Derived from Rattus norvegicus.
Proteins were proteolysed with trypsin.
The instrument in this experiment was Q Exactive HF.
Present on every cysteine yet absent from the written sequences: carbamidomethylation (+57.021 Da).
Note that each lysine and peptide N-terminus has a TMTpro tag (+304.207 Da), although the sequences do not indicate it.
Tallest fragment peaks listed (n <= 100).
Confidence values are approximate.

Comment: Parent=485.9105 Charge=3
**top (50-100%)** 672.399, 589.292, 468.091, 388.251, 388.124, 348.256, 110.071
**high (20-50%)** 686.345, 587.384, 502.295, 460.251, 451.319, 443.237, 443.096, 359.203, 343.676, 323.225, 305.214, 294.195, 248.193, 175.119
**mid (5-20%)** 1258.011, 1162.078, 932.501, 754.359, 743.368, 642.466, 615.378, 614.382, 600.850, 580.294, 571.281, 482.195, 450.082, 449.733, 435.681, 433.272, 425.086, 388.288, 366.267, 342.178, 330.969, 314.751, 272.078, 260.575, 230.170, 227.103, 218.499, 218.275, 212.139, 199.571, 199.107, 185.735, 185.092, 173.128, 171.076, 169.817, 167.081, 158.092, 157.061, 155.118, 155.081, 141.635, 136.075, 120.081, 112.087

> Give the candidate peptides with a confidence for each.
AGS[Phospho]LGPETPSR
Estimated confidence: almost certain

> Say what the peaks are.
175.119: y1+ +R; 359.203: y3+ +PS; 460.251: y4+ +T; 589.292: y5+ +E; 686.345: y6+ +P; 343.676: y6++; 743.368: y7+ +G; 433.272: b2+ +AG; 158.092: y1-NH3+; 342.178: y3-NH3+; 571.281: y5-H2O+; 502.295: b3-H3PO4+; 615.378: b4-H3PO4+; 672.399: b5-H3PO4+; 348.256: a1+; 112.087: imm. R-NH3; 305.214: intact tag

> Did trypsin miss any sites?
No.